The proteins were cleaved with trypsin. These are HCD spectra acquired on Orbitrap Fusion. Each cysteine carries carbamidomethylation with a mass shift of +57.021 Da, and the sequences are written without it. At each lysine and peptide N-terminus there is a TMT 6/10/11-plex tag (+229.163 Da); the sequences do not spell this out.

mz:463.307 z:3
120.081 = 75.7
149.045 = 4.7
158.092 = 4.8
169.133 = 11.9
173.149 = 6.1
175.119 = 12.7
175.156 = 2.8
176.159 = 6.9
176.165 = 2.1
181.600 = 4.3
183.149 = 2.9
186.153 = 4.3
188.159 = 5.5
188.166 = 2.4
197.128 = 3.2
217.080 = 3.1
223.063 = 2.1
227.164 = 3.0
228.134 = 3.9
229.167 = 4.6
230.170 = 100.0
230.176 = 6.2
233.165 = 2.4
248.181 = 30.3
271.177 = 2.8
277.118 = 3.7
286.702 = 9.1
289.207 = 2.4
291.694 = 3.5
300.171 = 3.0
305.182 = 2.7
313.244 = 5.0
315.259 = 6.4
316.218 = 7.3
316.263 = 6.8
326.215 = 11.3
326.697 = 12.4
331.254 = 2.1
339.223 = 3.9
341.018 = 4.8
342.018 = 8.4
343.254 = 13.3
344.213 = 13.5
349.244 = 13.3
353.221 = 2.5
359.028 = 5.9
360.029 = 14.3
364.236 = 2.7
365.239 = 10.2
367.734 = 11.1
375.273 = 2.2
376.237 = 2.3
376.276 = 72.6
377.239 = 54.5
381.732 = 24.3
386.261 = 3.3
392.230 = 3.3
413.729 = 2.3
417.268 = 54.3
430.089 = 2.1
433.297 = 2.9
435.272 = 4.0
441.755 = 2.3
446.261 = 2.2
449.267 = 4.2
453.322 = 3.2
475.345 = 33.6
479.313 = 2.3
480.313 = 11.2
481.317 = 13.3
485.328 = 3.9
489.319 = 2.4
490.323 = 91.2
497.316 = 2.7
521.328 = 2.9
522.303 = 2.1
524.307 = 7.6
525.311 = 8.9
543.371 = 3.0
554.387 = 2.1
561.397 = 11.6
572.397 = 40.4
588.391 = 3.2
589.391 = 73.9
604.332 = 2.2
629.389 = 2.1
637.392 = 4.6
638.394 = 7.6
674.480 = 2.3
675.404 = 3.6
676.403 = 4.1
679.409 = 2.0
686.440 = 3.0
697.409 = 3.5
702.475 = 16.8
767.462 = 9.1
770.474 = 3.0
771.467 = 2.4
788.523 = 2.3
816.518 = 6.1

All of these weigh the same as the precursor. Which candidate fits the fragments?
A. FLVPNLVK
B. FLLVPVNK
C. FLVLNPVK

Selected: C, FLVLNPVK. A count of matched b and y ions gives 7 for A, 6 for B and 10 for C.

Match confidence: 0.99
Fragment annotation: 120.081 imm F, 169.133 internal PV-CO, 197.128 internal PV, 228.134 internal LN, 230.170 cleaved tag, 286.702 y3²⁺, 349.244 a1, 376.276 y1, 377.239 b1, 475.345 y2, 490.323 b2, 554.387 y3-H2O, 561.397 a3, 572.397 y3, 589.391 b3, 674.480 a4, 686.440 y4, 702.475 b4, 788.523 a5, 816.518 b5